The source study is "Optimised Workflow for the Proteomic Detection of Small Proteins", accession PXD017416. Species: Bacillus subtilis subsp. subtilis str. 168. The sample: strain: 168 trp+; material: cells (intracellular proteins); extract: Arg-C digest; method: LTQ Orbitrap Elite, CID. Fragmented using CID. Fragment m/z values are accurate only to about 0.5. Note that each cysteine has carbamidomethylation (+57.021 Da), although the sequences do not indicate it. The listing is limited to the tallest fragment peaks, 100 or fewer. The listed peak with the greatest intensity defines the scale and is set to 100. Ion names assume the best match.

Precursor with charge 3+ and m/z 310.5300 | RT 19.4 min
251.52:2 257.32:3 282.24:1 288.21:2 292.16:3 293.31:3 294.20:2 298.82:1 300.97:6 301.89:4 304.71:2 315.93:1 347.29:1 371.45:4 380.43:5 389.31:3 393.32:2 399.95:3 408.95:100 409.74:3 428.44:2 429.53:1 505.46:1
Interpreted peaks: 288.21 = y2 +LR; 389.31 = y3 +T; 380.43 = y6^2 +EKI; 408.95 = y7^2 +G
Candidate peptides:
* IGEKITLR	99%
Monoisotopic mass: 928.5706 Da
Error: -2.6 ppm
Intensity explained: 72%
Backbone bonds with an ion: 4 of 7
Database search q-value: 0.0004
Protein's organism: Bacillus subtilis
Observed mass: 928.568 Da